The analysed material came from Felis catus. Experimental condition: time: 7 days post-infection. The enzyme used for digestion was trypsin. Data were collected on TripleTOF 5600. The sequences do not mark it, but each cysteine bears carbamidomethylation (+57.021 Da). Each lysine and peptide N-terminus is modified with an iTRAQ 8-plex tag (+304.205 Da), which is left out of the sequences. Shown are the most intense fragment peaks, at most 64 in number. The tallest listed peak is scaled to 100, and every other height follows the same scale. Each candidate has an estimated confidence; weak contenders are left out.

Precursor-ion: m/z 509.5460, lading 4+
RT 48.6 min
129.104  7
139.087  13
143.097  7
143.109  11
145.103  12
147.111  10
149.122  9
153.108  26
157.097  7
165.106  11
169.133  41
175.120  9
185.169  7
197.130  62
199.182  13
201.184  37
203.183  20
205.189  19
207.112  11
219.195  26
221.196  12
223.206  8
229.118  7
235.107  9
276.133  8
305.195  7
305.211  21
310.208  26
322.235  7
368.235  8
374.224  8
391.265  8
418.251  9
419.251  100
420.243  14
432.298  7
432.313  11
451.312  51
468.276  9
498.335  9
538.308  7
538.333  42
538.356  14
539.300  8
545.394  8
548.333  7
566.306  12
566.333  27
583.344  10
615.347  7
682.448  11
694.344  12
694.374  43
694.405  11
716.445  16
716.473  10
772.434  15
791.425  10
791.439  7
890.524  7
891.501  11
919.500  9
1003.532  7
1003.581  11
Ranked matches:
- NFQPVIIFSFSK [firm, 99%]
PTMs: only the fixed ones
Chemical formula: C84[13C]14H151N21[15N]2O23
Precursor error: -10.5 ppm
Intensity explained: 37%
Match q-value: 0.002
From protein: Mtr4 exosome RNA helicase (MTREX, A0ABI7Z826)
Location: 385-396
Organism: Felis catus
Order not shown by the fragments: V5-I6, S9-F10
Explained peaks:
129.104  7 [unknown]
139.087  13 [unknown]
143.097  7 [unknown]
143.109  11 [unknown]
145.103  12 [unknown]
147.111  10 [unknown]
149.122  9 [unknown]
153.108  26 [unknown]
157.097  7 [unknown]
165.106  11 [unknown]
169.133  41 [unknown]
175.120  9 [unknown]
185.169  7 [unknown]
197.130  62 [unknown]
199.182  13 [unknown]
201.184  37 [unknown]
203.183  20 [unknown]
205.189  19 [unknown]
207.112  11 [unknown]
219.195  26 [unknown]
221.196  12 [unknown]
223.206  8 [unknown]
229.118  7 [unknown]
235.107  9 [unknown]
276.133  8 [unknown]
305.195  7 [unknown]
305.211  21 [tag ion]
310.208  26 [internal PVI]
322.235  7 [unknown]
368.235  8 [unknown]
374.224  8 [unknown]
391.265  8 [a1]
418.251  9 [unknown]
419.251  100 [b1]
420.243  14 [unknown]
432.298  7 [unknown]
432.313  11 [unknown]
451.312  51 [y1]
468.276  9 [unknown]
498.335  9 [unknown]
538.308  7 [unknown]
538.333  42 [a2]
538.356  14 [y2]
539.300  8 [unknown]
545.394  8 [unknown]
548.333  7 [unknown]
566.306  12 [unknown]
566.333  27 [b2]
583.344  10 [unknown]
615.347  7 [unknown]
682.448  11 [unknown]
694.344  12 [unknown]
694.374  43 [b3]
694.405  11 [unknown]
716.445  16 [unknown]
716.473  10 [unknown]
772.434  15 [y4]
791.425  10 [unknown]
791.439  7 [b4]
890.524  7 [unknown]
891.501  11 [unknown]
919.500  9 [y5]
1003.532  7 [unknown]
1003.581  11 [b6]